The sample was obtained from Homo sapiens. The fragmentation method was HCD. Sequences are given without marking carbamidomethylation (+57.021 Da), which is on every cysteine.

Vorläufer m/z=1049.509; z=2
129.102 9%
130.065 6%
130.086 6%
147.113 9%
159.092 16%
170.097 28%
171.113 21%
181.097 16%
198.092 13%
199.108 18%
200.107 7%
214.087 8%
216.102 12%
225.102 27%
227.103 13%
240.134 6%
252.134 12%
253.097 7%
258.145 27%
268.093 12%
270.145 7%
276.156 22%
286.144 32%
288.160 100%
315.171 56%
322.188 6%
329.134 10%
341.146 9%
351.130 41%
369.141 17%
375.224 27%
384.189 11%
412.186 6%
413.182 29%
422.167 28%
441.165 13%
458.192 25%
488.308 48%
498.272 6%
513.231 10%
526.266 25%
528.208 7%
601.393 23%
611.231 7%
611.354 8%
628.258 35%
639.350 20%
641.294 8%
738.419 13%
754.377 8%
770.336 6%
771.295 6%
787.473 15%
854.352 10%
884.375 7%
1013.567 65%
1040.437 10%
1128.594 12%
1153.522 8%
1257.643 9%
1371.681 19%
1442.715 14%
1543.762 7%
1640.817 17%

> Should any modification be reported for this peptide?
No.

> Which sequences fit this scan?
* RWDPTANEDPEWILVEK [strong]

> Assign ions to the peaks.
* 129.102 = y1-H2O
* 130.086 = y1-NH3
* 147.113 = y1
* 159.092 = imm W
* 252.134 = internal PTA-H2O
* 258.145 = y2-H2O
* 270.145 = internal PTA
* 276.156 = y2
* 375.224 = y3
* 384.189 = internal PTAN
* 413.182 = internal PEW
* 488.308 = y4
* 513.231 = internal PTANE
* 526.266 = internal PEWI
* 528.208 = internal DPEW
* 601.393 = y5
* 628.258 = internal PTANED
* 639.350 = internal PEWIL
* 738.419 = internal PEWILV
* 787.473 = y6
* 1013.567 = y8
* 1128.594 = y9
* 1257.643 = y10
* 1371.681 = y11
* 1442.715 = y12
* 1543.762 = y13
* 1640.817 = y14

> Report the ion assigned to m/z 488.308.
m/z 488.308 is assigned as y4, that is, the last 4 residues (LVEK), charge 1+.

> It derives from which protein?
Reticulocalbin-2 (RCN2, Q14257), residues 216 to 232.